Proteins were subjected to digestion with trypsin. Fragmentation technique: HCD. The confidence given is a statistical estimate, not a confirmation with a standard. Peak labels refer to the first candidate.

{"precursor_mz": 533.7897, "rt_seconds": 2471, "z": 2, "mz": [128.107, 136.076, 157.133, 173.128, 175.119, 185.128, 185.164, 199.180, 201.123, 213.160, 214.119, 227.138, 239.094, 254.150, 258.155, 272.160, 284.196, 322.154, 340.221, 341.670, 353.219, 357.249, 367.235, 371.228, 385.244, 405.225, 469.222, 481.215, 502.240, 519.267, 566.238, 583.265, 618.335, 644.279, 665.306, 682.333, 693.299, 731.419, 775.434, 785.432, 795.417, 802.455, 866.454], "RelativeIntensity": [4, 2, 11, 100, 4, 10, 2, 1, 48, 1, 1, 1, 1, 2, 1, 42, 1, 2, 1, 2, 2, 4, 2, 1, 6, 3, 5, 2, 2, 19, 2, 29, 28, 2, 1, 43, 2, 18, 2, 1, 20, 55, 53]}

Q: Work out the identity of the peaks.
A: internal IA-CO = 157.13; a2 = 173.13; y1 = 175.12; internal IA = 185.13; internal LV-CO = 185.16; b2 = 201.12; internal LV = 213.16; internal VN = 214.12; b3-H2O = 254.15; y2-CH4SO = 258.16; b3 = 272.16; internal ALV = 284.20; y2 = 322.15; y5(2+) = 341.67; a4 = 357.25; b4-H2O = 367.24; b4 = 385.24; y3-CH4SO = 405.23; y3 = 469.22; y4-CH4SO = 519.27; y4-NH3 = 566.24; y4 = 583.27; y5-CH4SO = 618.34; y5-NH3 = 665.31; y5 = 682.33; y6-CH4SO = 731.42; y6 = 795.42; y7-CH4SO = 802.46; y7 = 866.45

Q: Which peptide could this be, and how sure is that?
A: SIALVNFM[Oxidation]R [99%]

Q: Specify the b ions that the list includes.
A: b2, b3 and b4.